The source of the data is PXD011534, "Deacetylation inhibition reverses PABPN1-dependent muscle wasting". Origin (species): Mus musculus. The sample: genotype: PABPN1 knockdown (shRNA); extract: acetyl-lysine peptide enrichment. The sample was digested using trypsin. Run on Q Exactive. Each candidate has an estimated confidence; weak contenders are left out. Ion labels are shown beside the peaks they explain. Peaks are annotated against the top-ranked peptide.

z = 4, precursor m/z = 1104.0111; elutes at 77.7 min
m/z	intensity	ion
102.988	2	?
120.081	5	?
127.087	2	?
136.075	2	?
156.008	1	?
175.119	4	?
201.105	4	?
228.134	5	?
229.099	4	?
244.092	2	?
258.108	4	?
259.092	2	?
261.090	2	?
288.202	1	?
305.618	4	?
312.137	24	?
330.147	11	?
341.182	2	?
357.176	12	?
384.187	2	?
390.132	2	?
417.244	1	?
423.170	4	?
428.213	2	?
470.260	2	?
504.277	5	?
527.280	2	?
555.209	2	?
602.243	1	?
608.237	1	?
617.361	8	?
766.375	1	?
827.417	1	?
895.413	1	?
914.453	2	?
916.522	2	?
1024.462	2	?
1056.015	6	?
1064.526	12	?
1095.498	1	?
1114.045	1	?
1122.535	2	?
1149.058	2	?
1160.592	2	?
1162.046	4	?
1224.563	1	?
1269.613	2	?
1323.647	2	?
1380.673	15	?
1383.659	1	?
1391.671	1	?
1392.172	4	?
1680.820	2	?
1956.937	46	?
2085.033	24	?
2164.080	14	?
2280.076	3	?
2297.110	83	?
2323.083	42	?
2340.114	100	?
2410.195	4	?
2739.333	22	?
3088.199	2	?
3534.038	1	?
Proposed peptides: no confident match
Observed mass: 4412.015 Da